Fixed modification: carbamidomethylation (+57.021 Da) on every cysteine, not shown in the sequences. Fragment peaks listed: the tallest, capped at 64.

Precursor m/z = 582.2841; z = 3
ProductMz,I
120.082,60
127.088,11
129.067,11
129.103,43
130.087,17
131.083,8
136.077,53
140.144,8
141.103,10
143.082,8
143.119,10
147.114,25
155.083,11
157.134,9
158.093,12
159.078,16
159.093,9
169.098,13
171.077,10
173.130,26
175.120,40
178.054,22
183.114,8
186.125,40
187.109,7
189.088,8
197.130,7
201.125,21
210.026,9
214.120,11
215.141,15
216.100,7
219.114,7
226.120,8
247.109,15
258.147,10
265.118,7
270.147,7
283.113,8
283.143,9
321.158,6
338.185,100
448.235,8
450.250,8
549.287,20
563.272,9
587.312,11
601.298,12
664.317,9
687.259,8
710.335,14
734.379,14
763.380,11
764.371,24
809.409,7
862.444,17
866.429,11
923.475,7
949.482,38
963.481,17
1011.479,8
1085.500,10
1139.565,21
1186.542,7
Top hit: TGLSTVTSSFYSHTEK (fairly high, 90%)
Formula: C76H117N19O28
Mass error: -0.6 ppm
Share of listed intensity explained: 29%
Bonds covered: 6 of 15
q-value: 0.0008
Species: Homo sapiens
Order not fixed by the main ion series: T1-G2, L3-V6, S8-F10, S12-E15
Identified fragments:
m/z 120.08: imm. F
m/z 136.08: imm. Y
m/z 129.10: y1-H2O
m/z 147.11: y1
m/z 764.37: y6
m/z 963.48: b10-H2O
m/z 130.09: y1-NH3
m/z 159.08: b2
m/z 601.30: y5
m/z 1085.50: y9
m/z 258.15: y2-H2O
m/z 131.08: a2
m/z 1186.54: y10

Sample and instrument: The sample was obtained from Homo sapiens. Sample details: strain: Jurkat clone E6-1; material: cells; medium: RPMI-1640 with 10% FBS. Digestion protease: trypsin. The experiment used Q Exactive as its mass spectrometer. These are deconvoluted peaks, so an ion of higher charge, the precursor included, can appear at its 1+ m/z.